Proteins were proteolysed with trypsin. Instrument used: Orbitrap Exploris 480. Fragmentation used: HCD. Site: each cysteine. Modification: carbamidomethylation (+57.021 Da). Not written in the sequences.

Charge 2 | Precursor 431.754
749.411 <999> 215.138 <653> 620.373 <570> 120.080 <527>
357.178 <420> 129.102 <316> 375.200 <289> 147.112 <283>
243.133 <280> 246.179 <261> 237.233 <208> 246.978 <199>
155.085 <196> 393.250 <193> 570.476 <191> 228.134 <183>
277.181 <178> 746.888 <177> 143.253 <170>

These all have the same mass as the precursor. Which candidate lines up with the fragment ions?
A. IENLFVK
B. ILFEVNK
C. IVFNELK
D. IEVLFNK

A, which is IENLFVK.

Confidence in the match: 0.99
Fragment annotation: 147.112 = y1 +K | 246.179 = y2 +V | 393.250 = y3 +F | 620.373 = y5 +NL | 749.411 = y6 +E | 243.133 = b2 +IE | 357.178 = b3 +N | 129.102 = y1-H2O | 215.138 = a2 | 228.134 = internal NL | 375.200 = internal NLF | 120.080 = F immonium